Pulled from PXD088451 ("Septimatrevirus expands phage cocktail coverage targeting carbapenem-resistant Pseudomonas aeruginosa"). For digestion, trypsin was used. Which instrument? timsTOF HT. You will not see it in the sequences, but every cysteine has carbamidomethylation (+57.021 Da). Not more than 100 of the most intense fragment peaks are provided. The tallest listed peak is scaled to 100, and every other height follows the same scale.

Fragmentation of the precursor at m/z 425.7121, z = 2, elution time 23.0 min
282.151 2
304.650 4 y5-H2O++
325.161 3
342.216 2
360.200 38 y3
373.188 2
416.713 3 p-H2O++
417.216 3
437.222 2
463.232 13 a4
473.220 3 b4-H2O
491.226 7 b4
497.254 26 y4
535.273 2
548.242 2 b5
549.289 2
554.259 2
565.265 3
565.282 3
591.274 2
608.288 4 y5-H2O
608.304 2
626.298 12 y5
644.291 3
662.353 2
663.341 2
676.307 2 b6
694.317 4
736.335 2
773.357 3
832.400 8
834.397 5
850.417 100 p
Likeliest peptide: Q(-nh3)LEHGQR 0.75
Measured neutral mass: 849.410 Da